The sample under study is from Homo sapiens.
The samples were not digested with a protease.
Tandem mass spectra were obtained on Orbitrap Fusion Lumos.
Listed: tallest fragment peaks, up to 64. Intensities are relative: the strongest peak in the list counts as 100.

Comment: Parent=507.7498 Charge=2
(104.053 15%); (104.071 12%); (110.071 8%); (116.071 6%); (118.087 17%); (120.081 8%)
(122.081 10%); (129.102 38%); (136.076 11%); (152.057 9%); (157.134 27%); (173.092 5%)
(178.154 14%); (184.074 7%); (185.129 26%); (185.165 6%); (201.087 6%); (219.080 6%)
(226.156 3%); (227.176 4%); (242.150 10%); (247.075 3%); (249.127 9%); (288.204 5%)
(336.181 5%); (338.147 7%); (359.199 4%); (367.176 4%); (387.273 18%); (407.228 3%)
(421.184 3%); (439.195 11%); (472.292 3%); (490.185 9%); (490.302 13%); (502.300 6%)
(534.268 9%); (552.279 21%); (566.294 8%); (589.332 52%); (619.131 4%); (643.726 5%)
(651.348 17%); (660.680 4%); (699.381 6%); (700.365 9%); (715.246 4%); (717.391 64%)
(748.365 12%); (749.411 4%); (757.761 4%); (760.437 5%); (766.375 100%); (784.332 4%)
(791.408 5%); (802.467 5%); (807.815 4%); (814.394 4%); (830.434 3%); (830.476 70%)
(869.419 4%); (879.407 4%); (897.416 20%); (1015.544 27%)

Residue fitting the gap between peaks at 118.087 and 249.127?
The peaks are 131.040 apart, matching methionine (M) with residue mass 131.040.

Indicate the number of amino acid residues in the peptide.
Number of residues: 9.

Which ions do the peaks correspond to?
118.087 [y(1)] | 249.127 [y(2)] | 201.087 [b(2)] | 338.147 [b(3)] | 439.195 [b(4)] | 552.279 [b(5)] | 651.348 [b(6)] | 766.375 [b(7)] | 897.416 [b(8)] | 421.184 [b(4)-H2O] | 534.268 [b(5)-H2O] | 748.365 [b(7)-H2O] | 879.407 [b(8)-H2O] | 173.092 [a(2)] | 869.419 [a(8)] | 104.053 [imm M] | 110.071 [imm H]

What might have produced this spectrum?
AEHTLVDMV [firm, 99%]